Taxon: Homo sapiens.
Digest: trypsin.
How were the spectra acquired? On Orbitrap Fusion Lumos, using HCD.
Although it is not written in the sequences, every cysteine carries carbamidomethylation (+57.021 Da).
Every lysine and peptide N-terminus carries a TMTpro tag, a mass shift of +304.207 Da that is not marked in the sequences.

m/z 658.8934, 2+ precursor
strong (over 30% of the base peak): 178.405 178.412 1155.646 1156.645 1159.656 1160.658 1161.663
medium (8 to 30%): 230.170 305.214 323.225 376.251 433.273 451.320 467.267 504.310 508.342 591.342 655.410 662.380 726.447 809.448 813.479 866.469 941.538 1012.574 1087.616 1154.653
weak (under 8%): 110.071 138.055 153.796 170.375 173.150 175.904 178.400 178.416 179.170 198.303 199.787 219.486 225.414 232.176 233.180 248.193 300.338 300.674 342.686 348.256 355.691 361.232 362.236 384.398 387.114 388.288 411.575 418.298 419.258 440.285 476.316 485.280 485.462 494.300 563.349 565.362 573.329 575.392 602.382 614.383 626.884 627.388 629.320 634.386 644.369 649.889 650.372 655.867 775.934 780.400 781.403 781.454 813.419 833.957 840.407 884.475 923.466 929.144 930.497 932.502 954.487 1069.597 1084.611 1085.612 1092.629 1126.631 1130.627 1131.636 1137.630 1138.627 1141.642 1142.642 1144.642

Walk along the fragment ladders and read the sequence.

For precursor m/z 658.8934 and charge 2+: neutral mass 1315.772 Da.

y series | from C-terminus | start H2O + H+ (19.018):
y1 451.320: +432.302 = K(+304.21)
y2 508.342: +57.022 = G
y3 655.410: +147.068 = F
y4 726.447: +71.037 = A
y5 813.479: +87.032 = S
y ion 941.538: +128.059 = maybe Q, or A + G; order not shown
The whole peptide (MH+) lies 375.24 above the last y ion, matching A with the terminal +304.21

Reading the b ions from the N-terminus, with a proton (1.007) as the start:
b1 376.251: +375.244 = A with the terminal +304.21
b2 433.273: +57.022 = G
b3 504.310: +71.037 = A
b4 591.342: +87.032 = S
b5 662.380: +71.038 = A
b6 809.448: +147.068 = F
b7 866.469: +57.021 = G
Mass difference, last b ion to MH+ minus H2O: 432.30 = K(+304.21)

AGASAFGK, calculated mass 1315.775 Da, is the peptide that was matched.

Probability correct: 99%
Interpreted peaks: 305.214 = cleaved tag; 348.256 = a1; 376.251 = b1; 433.273 = b2; 451.320 = y1; 476.316 = a3; 504.310 = b3; 508.342 = y2; 563.349 = a4; 573.329 = b4-H2O; 591.342 = b4; 634.386 = a5; 644.369 = b5-H2O; 649.889 = precursor-H2O++; 655.410 = y3; 662.380 = b5; 726.447 = y4; 781.454 = a6; 809.448 = b6; 813.479 = y5; 866.469 = b7; 941.538 = y7